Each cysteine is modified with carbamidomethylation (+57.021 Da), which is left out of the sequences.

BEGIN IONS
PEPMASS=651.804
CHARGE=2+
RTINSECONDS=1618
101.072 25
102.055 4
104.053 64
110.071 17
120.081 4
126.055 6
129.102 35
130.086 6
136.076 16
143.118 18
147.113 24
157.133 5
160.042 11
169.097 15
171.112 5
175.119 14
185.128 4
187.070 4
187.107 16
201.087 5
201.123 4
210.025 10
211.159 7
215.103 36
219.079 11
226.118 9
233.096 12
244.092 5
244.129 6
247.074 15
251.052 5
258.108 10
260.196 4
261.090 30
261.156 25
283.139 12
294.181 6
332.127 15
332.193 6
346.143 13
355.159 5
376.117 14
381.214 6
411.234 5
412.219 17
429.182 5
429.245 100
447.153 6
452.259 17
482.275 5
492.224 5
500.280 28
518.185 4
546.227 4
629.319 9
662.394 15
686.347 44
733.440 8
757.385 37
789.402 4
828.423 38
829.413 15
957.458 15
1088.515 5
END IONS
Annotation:
ion	m/z
y1 +K	147.113
y2 +N	261.156
y3 +A	332.193
y4 +P	429.245
y5 +A	500.280
y6 +E	629.319
y7 +G	686.347
y8 +A	757.385
y9 +A	828.423
y10 +E	957.458
y11 +M	1088.515
b2 +VD	215.103
b3 +M	346.143
b5 +EA	546.227
y1-H2O	129.102
y1-NH3	130.086
y2-NH3	244.129
y4-H2O	411.234
y4-NH3	412.219
a2	187.107
internal-AP	169.097
internal-GE	187.070
internal-EA	201.087
internal-DM-CO	219.079
internal-ME-CO	233.096
internal-DM	247.074
internal-AGE	258.108
internal-ME	261.090
internal-PAN	283.139
internal-MEA	332.127
internal-GEAP	355.159
internal-DME	376.117
internal-DMEA	447.153
Imm-E	102.055
Imm-M	104.053
Likeliest peptide: VDMEAAGEAPANK, probability 99%
Calculated monoisotopic mass: 1301.5922 Da
Bond coverage: 11 of 12
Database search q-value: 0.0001
Neutral mass: 1301.593 Da

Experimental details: Sample conditions: organism: human gut metagenome; material: feces; clinical group: healthy; extract: protein fraction from sequential DNA/RNA/protein extraction, in-gel tryptic digest. Digestion was done with trypsin. MS instrument: Q Exactive HF.